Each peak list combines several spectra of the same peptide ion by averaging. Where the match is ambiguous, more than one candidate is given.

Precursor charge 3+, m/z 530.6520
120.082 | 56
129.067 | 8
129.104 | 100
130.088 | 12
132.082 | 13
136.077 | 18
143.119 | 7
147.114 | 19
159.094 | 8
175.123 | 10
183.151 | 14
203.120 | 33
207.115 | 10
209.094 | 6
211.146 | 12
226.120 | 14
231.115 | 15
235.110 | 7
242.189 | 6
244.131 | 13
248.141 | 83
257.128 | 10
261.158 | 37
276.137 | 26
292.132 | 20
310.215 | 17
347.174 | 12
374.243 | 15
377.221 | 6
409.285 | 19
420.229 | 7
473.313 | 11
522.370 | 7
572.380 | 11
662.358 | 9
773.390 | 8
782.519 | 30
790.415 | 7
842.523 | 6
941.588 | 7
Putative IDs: {"(cam)-AFAYGLKPIVVINK": 0.99}
Cleavages seen: 9 of 13 | Order not fixed by the main ion series: Y4-K7, P8-I9
What each peak is: 147.11: y1, 261.16: y2, 374.24: y3, 473.31: y4, 572.38: y5, 782.52: y7, 129.07: b1, 276.14: b2, 347.17: b3, 129.10: y1-H2O, 130.09: y1-NH3, 244.13: y2-NH3, 248.14: a2, 183.15: internal-PI-CO, 207.12: internal-AY-CO, 211.15: internal-PI, 235.11: internal-AY, 242.19: internal-LK, 292.13: internal-AYG, 310.22: internal-PIV, 409.29: internal-PIVV, 522.37: internal-PIVVI, 120.08: imm. F, 136.08: imm. Y

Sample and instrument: The sample material stems from Escherichia coli. Fragmentation was done with HCD.